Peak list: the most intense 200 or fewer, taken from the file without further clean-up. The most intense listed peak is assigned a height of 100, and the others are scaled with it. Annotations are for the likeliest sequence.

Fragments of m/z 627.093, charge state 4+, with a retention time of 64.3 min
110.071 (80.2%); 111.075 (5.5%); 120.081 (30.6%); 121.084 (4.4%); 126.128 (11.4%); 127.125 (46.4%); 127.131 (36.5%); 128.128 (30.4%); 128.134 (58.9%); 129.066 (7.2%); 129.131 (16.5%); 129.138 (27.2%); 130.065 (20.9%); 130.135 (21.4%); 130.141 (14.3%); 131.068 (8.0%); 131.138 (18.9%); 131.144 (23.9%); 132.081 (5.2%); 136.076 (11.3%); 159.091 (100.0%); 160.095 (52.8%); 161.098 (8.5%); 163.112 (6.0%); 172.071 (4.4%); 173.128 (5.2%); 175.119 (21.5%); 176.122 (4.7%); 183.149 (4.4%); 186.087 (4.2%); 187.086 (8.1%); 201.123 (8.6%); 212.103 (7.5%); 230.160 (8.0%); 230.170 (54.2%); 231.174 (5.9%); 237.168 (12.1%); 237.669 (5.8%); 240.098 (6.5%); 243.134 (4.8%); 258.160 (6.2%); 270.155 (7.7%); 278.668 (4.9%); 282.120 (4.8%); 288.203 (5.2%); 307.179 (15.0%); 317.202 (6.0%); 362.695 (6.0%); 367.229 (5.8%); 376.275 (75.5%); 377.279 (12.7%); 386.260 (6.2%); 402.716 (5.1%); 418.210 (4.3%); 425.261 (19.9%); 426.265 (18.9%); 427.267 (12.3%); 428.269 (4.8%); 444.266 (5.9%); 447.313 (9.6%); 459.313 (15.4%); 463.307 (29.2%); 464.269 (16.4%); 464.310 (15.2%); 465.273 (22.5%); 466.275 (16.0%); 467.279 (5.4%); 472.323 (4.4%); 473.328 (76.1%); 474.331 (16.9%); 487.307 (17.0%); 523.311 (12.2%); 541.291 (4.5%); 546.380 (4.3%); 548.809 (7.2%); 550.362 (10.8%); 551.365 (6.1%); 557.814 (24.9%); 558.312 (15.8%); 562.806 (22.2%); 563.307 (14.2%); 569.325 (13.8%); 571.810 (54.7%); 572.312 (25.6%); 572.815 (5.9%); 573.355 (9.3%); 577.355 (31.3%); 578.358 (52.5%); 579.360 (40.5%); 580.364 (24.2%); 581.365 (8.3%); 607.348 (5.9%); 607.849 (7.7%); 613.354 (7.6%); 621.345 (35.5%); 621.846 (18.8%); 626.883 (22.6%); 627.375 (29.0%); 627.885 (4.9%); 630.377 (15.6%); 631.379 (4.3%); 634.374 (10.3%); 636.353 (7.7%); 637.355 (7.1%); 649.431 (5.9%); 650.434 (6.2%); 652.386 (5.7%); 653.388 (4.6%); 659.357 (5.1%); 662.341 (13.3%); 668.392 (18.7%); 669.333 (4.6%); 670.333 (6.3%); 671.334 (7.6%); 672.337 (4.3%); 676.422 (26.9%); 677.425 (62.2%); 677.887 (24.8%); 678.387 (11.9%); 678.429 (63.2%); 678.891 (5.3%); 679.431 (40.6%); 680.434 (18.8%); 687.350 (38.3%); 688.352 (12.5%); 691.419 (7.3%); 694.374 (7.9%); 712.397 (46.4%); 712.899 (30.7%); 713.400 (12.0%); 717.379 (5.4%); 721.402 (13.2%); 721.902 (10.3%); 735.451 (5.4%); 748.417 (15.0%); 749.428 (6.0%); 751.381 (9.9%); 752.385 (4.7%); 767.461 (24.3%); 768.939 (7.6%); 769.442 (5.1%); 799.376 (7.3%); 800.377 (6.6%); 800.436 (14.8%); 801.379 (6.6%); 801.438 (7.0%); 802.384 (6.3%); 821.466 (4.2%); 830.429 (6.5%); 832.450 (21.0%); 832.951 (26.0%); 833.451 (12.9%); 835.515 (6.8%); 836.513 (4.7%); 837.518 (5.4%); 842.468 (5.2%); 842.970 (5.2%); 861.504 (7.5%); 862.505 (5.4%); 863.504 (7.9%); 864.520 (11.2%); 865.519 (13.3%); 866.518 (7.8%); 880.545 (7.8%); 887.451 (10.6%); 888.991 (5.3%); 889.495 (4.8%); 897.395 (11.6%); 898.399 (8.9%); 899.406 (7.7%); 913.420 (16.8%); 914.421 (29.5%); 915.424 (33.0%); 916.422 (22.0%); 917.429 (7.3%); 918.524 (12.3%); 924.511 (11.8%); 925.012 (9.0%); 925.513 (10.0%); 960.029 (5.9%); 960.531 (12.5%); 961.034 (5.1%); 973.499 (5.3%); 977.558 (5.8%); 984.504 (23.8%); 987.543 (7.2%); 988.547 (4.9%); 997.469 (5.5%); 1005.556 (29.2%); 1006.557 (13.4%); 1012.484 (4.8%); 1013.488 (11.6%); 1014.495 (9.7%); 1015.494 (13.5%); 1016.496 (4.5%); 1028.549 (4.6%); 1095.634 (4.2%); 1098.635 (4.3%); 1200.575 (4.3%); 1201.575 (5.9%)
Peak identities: 110.071 [imm. H], 111.075 [imm. H 13C], 120.081 [imm. F], 121.084 [imm. F 13C], 126.128 [reporter], 127.125 [reporter], 127.131 [reporter], 128.128 [reporter], 128.134 [reporter], 129.131 [reporter], 129.138 [reporter], 130.135 [reporter], 130.141 [reporter], 131.138 [reporter], 131.144 [reporter], 230.170 [cleaved tag], 231.174 [cleaved tag 13C], 282.120 [internal GSH], 376.275 [y1], 377.279 [y1 13C], 459.313 [a3], 487.307 [b3], 523.311 [y2], 562.806 [b9-H2O^2], 563.307 [b9-H2O^2 13C], 571.810 [b9^2], 572.312 [b9^2 13C], 572.815 [b9^2 13C2], 573.355 [y3-CH4SO], 621.345 [b10^2], 621.846 [b10^2 13C], 630.377 [y4-CH4SO], 631.379 [y4-CH4SO 13C], 634.374 [b4], 677.887 [b11^2], 678.387 [b11^2 13C], 678.891 [b11^2 13C2], 694.374 [y4], 712.397 [b12-H2O^2], 712.899 [b12-H2O^2 13C], 713.400 [b12-H2O^2 13C2], 721.402 [b12^2], 721.902 [b12^2 13C], 748.417 [b5], 768.939 [b13-H2O^2], 769.442 [b13-H2O^2 13C], 842.468 [b14^2], 842.970 [b14^2 13C], 861.504 [b6], 862.505 [b6 13C], 918.524 [b7], 977.558 [a8], 987.543 [b8-H2O], 988.547 [b8-H2O 13C], 1005.556 [b8], 1006.557 [b8 13C]
Proposed peptides:
1. [+229.1629]-GSIFNLGSHVLSLEQGNM[+15.9949]K[+229.1629] (0.99)
Mods: a TMT 6/10/11-plex tag on the N-terminus, oxidation on M18 and a TMT 6/10/11-plex tag on K19 | Calculated monoisotopic mass: 2504.3463 Da | Share of listed intensity explained: 37% | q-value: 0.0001 | Taxon: Mus musculus | Stretches of unproven order: G1-I3, L13-E14, G16-N17

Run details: The sample is from Mus musculus. Conditions of this sample: strain: C57BL/6N; sex: male and female mixed in TMT set. The protein sample was treated with trypsin for digestion. Tandem mass spectra were obtained on Orbitrap Exploris 240 by means of HCD fragmentation.